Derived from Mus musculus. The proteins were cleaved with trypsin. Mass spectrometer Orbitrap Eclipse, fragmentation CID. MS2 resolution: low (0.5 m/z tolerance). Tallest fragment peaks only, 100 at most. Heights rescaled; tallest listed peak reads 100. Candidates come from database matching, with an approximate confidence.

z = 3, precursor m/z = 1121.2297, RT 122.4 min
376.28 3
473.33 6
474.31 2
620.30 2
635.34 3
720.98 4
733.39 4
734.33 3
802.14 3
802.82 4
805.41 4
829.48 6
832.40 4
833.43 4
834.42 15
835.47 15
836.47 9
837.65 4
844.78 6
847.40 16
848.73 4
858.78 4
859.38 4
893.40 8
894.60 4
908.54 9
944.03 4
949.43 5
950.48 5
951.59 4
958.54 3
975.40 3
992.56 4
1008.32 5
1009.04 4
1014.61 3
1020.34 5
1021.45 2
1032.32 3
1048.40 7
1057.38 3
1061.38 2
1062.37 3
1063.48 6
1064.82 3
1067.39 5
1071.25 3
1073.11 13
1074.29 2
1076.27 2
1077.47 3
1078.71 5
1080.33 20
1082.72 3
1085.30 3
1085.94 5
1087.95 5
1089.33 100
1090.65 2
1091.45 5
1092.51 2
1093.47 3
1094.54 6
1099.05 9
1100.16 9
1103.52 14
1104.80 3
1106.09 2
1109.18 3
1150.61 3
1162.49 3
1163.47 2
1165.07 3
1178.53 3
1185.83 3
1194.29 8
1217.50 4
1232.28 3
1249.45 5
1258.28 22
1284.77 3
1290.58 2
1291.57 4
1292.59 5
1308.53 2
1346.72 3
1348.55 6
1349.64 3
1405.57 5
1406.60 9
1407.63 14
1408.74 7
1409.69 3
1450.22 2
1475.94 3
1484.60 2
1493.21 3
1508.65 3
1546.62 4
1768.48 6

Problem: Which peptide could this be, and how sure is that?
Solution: (+229.16)-FGELEGWAPSHYLVAEENQQPDTASK(+229.16)
Assignment confidence: 0.98
Could also be: nothing close

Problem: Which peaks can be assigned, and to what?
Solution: 376.28: y1, 635.34: y4, 805.41: b5, 834.42: a6 or y20^3, 847.40: y6, 908.54: b14^2, 944.03: b15^2, 975.40: y7, 1048.40: b7, 1073.11: b17^2, 1103.52: y8, 1217.50: y9, 1258.28: b20^2, 1346.72: y10, 1406.60: b23-NH3^2, 1450.22: b24^2, 1493.21: y25^2, 1546.62: y12

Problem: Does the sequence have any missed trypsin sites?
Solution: No, none.

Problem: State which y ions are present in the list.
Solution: y1, y4, y6, y7, y8, y9, y10, y12 and y25.